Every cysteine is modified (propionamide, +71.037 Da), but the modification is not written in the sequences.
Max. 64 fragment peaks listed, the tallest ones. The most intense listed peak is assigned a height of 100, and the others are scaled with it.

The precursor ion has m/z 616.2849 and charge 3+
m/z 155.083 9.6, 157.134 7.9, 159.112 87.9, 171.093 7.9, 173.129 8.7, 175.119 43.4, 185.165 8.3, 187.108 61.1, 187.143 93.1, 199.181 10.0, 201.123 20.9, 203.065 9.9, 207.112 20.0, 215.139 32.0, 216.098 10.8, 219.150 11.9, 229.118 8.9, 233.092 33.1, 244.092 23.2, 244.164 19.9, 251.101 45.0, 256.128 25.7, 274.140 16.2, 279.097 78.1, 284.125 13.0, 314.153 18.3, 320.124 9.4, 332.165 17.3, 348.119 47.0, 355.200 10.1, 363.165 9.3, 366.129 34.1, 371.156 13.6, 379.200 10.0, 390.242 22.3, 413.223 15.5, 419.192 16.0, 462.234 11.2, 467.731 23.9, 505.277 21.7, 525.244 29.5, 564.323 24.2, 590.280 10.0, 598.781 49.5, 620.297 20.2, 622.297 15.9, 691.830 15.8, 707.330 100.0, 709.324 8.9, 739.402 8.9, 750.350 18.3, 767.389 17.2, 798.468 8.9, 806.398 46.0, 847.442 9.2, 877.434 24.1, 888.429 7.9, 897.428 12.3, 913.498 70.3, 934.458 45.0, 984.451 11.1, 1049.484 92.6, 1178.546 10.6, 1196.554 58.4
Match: YDSVSVFN[+0.9840]GAVSDDSKR
Confidence: secure, 99%
Calculated monoisotopic mass: 1845.8381 Da | Precursor error: -2.8 ppm | Bonds covered: 13 of 16 | Organism: Mus musculus
What each peak is: 175.119 y1, 390.242 y3, 505.277 y4, 620.297 y5, 707.330 y6, 806.398 y7, 877.434 y8, 934.458 y9, 467.731 y9 2+, 1049.484 y10, 525.244 y10 2+, 1196.554 y11, 598.781 y11 2+, 691.830 y13 2+, 279.097 b2, 366.129 b3, 1178.546 y11-H2O, 348.119 b3-H2O, 251.101 a2, 159.112 int(SV-CO), 187.108 int(SV), 203.065 int(DS), 244.092 int(N[+0.9840]GA), 256.128 int(SVS-H2O), 274.140 int(SVS), 320.124 int(FN[+0.9840]G), 419.192 int(VFN[+0.9840]G)

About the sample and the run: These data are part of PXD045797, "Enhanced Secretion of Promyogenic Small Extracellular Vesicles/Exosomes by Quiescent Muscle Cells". The biological material was derived from Mus musculus. Conditions of this sample: strain: C2C12A2 myoblast subclone; material: small extracellular vesicles (exosomes) from culture supernatant; extract: ultracentrifugation exosome pellet, SDS-PAGE in-gel trypsin digest. Enzyme used for proteolysis: trypsin. Fragmentation by HCD; spectra measured on Orbitrap Exploris 240.